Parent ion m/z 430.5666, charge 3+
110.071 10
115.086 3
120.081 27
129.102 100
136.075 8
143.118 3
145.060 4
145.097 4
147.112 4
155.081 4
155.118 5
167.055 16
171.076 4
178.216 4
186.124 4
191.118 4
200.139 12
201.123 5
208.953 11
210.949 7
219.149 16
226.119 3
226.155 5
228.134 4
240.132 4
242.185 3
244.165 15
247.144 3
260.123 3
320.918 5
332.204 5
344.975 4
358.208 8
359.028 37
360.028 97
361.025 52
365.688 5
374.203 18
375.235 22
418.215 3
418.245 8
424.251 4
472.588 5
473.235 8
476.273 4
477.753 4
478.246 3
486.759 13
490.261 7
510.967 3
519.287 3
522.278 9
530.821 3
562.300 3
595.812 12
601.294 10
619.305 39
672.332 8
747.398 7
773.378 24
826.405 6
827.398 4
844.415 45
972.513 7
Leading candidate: VFAKATAQDNPK
Confidence: 99%
Mods: none
Molecular formula: C57H92N16O18
Monoisotopic mass: 1288.6776 Da
Precursor error: +0.3 ppm
Bonds covered: 11 of 11
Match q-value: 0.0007
Source protein: Apoptosis-inducing factor 1, mitochondrial (AIFM1, O95831)
Residues: 507-518
Species: Homo sapiens
Precursor neutral mass: 1288.678 Da
Order not fixed by the main ion series: none
Annotated peaks: 120.081 = F immonium, 129.102 = y1-H2O+, 147.112 = y1+, 219.149 = a2+, 226.155 = y2-H2O+, 244.165 = y2+, 247.144 = b2+, 358.208 = y3+, 418.245 = int. FAKA, 473.235 = y4+, 477.753 = y9-H2O++, 478.246 = y9-NH3++, 486.759 = y9++, 522.278 = y10++, 595.812 = y11++, 601.294 = y5+, 672.332 = y6+, 773.378 = y7+, 826.405 = y8-H2O+, 844.415 = y8+, 972.513 = y9+

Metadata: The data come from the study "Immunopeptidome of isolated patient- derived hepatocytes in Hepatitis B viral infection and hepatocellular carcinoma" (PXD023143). Biological source: Homo sapiens. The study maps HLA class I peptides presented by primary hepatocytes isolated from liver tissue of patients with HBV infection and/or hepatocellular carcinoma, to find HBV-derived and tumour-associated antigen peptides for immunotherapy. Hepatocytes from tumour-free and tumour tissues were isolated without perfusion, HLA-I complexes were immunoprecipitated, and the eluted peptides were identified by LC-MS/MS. Conditions of this sample: extract: HLA-I bound peptides (immunoprecipitation). Was there a digestion step? No, the peptides were measured without protease treatment. MS instrument: Orbitrap Fusion Lumos | fragmentation: HCD.